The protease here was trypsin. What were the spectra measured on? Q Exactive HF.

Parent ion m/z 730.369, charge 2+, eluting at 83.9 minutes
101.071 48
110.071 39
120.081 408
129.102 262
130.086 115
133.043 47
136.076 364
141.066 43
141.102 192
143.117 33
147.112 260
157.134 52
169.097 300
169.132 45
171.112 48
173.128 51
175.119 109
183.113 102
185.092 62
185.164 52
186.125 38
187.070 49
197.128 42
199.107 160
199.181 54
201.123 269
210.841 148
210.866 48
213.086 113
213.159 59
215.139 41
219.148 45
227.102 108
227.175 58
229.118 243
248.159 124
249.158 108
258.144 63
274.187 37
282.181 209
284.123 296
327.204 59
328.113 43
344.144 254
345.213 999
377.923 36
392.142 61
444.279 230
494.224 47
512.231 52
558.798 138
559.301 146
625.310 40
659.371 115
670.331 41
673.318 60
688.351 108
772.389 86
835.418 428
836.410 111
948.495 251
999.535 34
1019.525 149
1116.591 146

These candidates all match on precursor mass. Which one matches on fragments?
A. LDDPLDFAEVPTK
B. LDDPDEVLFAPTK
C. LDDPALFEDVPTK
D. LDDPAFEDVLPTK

C, sequence LDDPALFEDVPTK. How many b and y ions does each candidate match? 9 for A, 8 for B, 16 for C and 10 for D.

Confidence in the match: firm, 99%
Labelled peaks:
m/z 345.213: y3+
m/z 835.418: y7+
m/z 120.081: imm. F
m/z 169.097: internal-PA
m/z 284.123: internal-DPA
m/z 201.123: a2+
m/z 129.102: y1-H2O+
m/z 147.112: y1+
m/z 344.144: b3+
m/z 948.495: y8+
m/z 229.118: b2+
m/z 444.279: y4+
m/z 282.181: internal-PAL
m/z 141.102: internal-PA-CO
m/z 199.107: internal-PT
m/z 1019.525: y9+
m/z 559.301: y5+
m/z 1116.591: y10+
m/z 558.798: y10++
m/z 248.159: y2+
m/z 130.086: y1-NH3+
m/z 213.086: internal-DP
m/z 836.410: y7+ 13C
m/z 688.351: y6+
m/z 772.389: b7+
m/z 185.092: internal-DP-CO
m/z 392.142: internal-FED
m/z 673.318: internal-PALFED
m/z 327.204: y3-H2O+
m/z 512.231: b5+
m/z 171.112: internal-PT-CO
m/z 494.224: b5-H2O+
m/z 169.132: internal-VP-CO
m/z 328.113: internal-DDP
m/z 197.128: internal-VP
m/z 670.331: y6-H2O+
m/z 625.310: b6+